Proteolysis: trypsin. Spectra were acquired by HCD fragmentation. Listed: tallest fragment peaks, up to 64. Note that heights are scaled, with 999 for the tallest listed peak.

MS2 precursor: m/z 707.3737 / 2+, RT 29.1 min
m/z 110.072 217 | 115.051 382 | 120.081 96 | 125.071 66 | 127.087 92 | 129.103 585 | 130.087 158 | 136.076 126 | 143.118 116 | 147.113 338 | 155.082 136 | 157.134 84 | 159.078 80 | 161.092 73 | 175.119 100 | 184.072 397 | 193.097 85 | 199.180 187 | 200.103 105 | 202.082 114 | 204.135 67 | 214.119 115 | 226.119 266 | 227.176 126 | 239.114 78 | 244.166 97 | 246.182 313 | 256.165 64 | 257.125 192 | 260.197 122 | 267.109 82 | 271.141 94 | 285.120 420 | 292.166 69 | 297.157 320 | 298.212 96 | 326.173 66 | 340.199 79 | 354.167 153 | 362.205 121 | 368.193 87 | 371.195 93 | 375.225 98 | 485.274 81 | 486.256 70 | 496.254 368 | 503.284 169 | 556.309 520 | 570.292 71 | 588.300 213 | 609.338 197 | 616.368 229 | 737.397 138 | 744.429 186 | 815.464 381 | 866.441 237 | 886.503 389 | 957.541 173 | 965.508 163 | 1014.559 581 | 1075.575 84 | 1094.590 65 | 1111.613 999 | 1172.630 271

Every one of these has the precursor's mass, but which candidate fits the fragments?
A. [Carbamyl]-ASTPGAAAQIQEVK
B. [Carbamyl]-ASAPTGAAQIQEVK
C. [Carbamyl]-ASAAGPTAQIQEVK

A, [Carbamyl]-ASTPGAAAQIQEVK. The b and y ion matches total 14 for A, 10 for B and 9 for C.

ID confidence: near certain
Identified fragments:
- 115.051: b1
- 127.087: internal PG-CO
- 129.103: y1-H2O
- 130.087: y1-NH3
- 147.113: y1
- 155.082: internal PG
- 184.072: b2-H2O
- 200.103: internal AQ
- 202.082: b2
- 214.119: internal AAA
- 226.119: internal PGA
- 246.182: y2
- 271.141: internal AAQ
- 285.120: b3-H2O
- 297.157: internal PGAA
- 368.193: internal PGAAA
- 371.195: internal IQE
- 375.225: y3
- 485.274: y4-H2O
- 486.256: y4-NH3
- 496.254: internal PGAAAQ
- 503.284: y4
- 556.309: y11++
- 616.368: y5
- 744.429: y6
- 815.464: y7
- 886.503: y8
- 957.541: y9
- 1014.559: y10
- 1094.590: y11-NH3
- 1111.613: y11